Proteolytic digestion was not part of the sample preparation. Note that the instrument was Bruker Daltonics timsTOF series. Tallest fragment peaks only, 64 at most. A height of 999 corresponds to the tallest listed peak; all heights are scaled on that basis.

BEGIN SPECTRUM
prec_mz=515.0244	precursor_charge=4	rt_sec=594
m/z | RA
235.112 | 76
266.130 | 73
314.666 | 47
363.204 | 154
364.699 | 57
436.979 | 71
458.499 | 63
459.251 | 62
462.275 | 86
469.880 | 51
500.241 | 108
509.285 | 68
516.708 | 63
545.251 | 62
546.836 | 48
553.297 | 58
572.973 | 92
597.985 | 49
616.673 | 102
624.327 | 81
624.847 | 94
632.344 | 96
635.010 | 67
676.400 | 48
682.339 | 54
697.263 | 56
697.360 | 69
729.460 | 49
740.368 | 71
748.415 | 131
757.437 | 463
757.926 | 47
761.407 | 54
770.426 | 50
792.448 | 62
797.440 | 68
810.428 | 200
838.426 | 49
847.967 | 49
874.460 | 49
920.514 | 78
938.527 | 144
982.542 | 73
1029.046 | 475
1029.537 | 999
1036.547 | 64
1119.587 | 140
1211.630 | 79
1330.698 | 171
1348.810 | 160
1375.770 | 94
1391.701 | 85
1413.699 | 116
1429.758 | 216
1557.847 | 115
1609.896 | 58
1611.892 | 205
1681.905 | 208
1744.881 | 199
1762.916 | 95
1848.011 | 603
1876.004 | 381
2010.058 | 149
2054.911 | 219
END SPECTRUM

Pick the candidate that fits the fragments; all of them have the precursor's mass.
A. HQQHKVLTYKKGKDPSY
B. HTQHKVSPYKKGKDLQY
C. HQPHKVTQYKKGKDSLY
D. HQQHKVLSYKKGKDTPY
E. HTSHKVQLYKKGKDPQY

Option: C; peptide: HQPHKVTQYKKGKDSLY.

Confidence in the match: confident, 99%
Labelled peaks:
1029.537 prec++ isotope
1848.011 a16
1029.046 prec++
1876.004 b16
1429.758 y12
810.428 y7
1744.881 b15-H2O
1330.698 y11
938.527 y8
1119.587 b9
1557.847 y13
500.241 b4
1762.916 b15
1375.770 b11
462.275 int. PHKV
624.327 b10++
1211.630 y10-H2O
920.514 y8-H2O
266.130 b2
459.251 b11+++
792.448 y7-H2O
682.339 y6
770.426 y13-H2O++
838.426 b14++
597.985 y15+++
847.967 y14++
314.666 b5++